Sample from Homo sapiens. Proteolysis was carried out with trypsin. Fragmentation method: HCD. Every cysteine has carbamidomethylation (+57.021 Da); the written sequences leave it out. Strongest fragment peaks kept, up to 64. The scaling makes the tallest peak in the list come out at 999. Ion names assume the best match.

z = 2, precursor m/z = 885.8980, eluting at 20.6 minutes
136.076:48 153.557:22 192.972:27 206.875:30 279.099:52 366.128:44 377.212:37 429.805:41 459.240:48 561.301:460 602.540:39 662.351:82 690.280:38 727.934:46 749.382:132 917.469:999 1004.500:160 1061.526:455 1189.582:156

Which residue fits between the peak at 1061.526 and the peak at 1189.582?
They sit 128.056 apart, and that matches glutamine (Q) (residue mass 128.059).

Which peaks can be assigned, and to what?
y3 +TTR 377.21
y5 +PS 561.30
y6 +T 662.35
y7 +S 749.38
y9 +PA 917.47
y9^2 459.24
y10 +S 1004.50
y11 +G 1061.53
y12 +Q 1189.58
b2 +YD 279.10
b3 +S 366.13
imm Y 136.08

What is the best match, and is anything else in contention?
YDSTDQGSPASTPSTTR
ID confidence: firm

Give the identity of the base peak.
Assignment for m/z 917.469: y9, i.e. the last 9 residues (PASTPSTTR), charge 1+.

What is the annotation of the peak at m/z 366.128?
m/z 366.128 is b3: the first 3 residues (YDS), charge 1+.

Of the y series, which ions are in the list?
y3, y5, y6, y7, y9, y10, y11 and y12.

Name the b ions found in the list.
b2 and b3.